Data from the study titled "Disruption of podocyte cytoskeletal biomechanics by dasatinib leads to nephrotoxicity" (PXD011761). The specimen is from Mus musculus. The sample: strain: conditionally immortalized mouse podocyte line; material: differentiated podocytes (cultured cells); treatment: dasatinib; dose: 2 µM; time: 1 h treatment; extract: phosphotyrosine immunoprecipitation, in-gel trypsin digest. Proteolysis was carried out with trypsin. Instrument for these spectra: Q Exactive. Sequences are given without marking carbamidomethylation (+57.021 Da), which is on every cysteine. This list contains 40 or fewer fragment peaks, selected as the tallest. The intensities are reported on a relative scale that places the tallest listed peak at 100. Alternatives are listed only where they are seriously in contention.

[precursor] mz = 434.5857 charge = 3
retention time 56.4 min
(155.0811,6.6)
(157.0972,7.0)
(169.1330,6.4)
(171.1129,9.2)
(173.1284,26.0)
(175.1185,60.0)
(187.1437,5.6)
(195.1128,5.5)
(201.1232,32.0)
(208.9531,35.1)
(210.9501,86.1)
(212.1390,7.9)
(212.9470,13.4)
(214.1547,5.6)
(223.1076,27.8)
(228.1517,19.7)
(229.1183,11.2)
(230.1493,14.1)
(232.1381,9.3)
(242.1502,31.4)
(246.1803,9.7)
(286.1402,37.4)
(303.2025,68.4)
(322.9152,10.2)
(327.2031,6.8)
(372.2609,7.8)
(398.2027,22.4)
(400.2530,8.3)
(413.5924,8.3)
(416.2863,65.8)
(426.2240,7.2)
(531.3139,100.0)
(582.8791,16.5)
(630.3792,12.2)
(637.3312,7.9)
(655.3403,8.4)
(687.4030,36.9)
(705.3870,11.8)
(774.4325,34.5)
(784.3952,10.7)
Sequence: TKGLQSGVDIGVK
Confidence: 0.99
Next best: nothing close
Mods: none
Elemental formula: C56H100N16O19
Explained intensity: 56%
Cleavages seen: 9 of 12
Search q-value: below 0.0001
Precursor neutral mass: 1300.735 Da
Fragment annotation: y5 = 531.3139, y3 = 303.2025, y4 = 416.2863, internal DIG = 286.1402, y7 = 687.4030, y8 = 774.4325, internal DI-CO = 201.1232, internal LQ = 242.1502, b2 = 230.1493, y6 = 630.3792, internal DI = 229.1183, y2 = 246.1803, internal GL = 171.1129, b7-NH3 = 655.3403, b4 = 400.2530, b2-H2O = 212.1390, a4 = 372.2609, internal GV = 157.0972, internal LQ-CO = 214.1547